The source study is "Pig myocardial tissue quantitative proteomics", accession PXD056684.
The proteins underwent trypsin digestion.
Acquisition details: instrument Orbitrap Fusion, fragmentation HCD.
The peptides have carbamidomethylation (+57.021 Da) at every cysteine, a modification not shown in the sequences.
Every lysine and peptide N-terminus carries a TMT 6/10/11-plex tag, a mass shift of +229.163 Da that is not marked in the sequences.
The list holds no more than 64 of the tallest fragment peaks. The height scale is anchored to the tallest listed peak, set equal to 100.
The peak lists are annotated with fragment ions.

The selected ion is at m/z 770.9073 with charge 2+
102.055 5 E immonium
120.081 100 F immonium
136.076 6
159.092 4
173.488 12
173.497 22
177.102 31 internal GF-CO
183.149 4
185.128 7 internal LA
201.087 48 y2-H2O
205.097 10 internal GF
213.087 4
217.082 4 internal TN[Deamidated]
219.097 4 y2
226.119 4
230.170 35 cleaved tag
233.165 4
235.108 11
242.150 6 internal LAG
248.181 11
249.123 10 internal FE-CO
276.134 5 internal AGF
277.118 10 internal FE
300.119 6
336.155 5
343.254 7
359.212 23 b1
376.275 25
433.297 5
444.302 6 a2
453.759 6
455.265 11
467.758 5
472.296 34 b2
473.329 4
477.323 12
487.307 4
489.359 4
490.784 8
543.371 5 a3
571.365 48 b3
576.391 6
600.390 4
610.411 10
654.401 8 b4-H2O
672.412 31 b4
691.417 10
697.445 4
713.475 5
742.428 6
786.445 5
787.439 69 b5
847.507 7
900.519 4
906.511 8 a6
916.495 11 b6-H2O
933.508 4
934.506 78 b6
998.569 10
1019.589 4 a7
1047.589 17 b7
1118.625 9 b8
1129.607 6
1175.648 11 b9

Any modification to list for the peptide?
Yes, the peptide carries deamidation on N5.

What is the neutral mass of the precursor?
1539.800 Da, obtained as 2 × (m/z − 1.00728).

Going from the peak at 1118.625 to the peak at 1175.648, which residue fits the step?
Subtraction gives 57.023, which matches the residue mass of glycine (G) (57.021).

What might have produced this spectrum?
- EIVTN[Deamidated]FLAGFEA: 0.99